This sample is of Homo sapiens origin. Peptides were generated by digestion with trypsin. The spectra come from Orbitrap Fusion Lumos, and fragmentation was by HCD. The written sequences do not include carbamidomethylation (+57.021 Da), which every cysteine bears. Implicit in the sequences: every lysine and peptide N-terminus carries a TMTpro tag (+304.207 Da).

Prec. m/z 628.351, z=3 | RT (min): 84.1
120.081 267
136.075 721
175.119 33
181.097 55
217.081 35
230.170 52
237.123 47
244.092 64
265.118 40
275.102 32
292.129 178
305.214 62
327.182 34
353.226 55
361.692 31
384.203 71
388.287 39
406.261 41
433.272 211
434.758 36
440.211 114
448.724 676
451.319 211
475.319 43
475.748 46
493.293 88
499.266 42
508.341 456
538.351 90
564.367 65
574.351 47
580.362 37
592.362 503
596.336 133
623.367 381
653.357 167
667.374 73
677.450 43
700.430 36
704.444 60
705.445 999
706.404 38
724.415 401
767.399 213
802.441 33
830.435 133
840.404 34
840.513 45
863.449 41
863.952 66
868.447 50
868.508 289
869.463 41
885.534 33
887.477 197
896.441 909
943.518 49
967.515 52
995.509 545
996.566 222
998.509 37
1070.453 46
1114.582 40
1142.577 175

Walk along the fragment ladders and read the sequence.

The neutral mass of the precursor (m/z 628.351, 3+) is 1882.031 Da.

With water plus a proton (19.018) as the starting point, the y ladder from the C-terminus reads:
y1 451.319: +432.301 = K(+304.21)
y2 508.341: +57.022 = G
y3 623.367: +115.026 = D
y4 724.415: +101.048 = T
y5 887.477: +163.062 = Y
Interval from the last y ion to the full peptide (MH+): 995.56 = a gap (residues unknown)

b series, read from the N-terminus, beginning at a proton (1.007):
b1 406.261: +405.254 = T with the terminal +304.21
b2 493.293: +87.032 = S
b3 592.362: +99.069 = V
b4 705.445: +113.083 = L/I
b5 868.508: +163.063 = Y
b6 996.566: +128.058 = Q

Answer: the peptide is TSVLYQYTDGK, with calculated mass 1882.033 Da. Caveat: nothing in these steps tells L from I.

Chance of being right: 99%
Peak annotations: b4 (705.45), imm. Y (136.08), b3 (592.36), y2 (508.34), y4 (724.42), y3 (623.37), b5 (868.51), b6 (996.57), y1 (451.32), y5 (887.48), int(YQ) (292.13), b2 (493.29), a3 (564.37), tag ion (305.21), b3-18 (574.35), int(YT-28) (237.12), a5 (840.51), a4 (677.45), y6-18^2 (499.27), b1 (406.26), y5-18 (869.46), int(YT) (265.12), y4-18 (706.40), y6-17 (998.51), int(TD) (217.08)